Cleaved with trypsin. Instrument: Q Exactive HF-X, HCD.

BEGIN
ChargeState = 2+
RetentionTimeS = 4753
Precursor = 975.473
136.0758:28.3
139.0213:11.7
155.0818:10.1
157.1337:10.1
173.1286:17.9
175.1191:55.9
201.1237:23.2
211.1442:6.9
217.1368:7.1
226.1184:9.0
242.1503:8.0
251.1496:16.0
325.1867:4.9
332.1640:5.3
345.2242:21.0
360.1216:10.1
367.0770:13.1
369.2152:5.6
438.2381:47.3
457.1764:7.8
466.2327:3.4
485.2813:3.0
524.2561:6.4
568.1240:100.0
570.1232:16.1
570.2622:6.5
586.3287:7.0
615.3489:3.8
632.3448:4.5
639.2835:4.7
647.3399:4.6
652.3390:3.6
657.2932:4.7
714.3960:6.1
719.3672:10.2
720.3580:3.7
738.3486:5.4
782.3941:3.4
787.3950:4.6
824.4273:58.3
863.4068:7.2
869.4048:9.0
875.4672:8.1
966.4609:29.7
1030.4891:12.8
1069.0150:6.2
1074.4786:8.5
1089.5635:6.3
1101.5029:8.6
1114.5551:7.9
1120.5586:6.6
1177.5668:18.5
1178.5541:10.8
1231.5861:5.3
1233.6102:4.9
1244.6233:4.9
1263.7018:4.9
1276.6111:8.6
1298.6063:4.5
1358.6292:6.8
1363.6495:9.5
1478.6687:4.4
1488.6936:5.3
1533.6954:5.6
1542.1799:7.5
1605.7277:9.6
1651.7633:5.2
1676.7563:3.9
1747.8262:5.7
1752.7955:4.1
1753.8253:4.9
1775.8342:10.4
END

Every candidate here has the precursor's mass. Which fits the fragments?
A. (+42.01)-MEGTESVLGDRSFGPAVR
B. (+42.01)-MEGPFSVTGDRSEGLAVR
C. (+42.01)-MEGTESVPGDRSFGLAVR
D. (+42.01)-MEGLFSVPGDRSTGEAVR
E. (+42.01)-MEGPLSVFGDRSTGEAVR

(E)
How many b and y ions does each candidate match? 7 for A, 8 for B, 7 for C, 12 for D and 16 for E.

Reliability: 0.99
Explained peaks: 175.1191 [y1] | 345.2242 [y3] | 360.1216 [b3] | 457.1764 [b4] | 524.2561 [y10 2+] | 570.2622 [b5] | 632.3448 [y6] | 639.2835 [b6-H2O] | 647.3399 [y12 2+] | 657.2932 [b6] | 719.3672 [y7] | 738.3486 [b7-H2O] | 787.3950 [y15-NH3 2+] | 824.4273 [y16 2+] | 875.4672 [y8] | 966.4609 [prec-H2O 2+] | 1030.4891 [y10-NH3] | 1177.5668 [y11-NH3] | 1231.5861 [b11] | 1276.6111 [y12-NH3] | 1363.6495 [y13-NH3] | 1605.7277 [b15] | 1676.7563 [b16] | 1747.8262 [a17] | 1775.8342 [b17]
Likely interfering peptide: TVMIAAISPSSLTYEDTYNTLKYADR, 3+, precursor 975.15. Ions: 201.1237 [b2] | 332.1640 [b3] | 652.3390 [y5] | 1244.6233 [y10] | 1488.6936 [y12] | 1651.7633 [y13]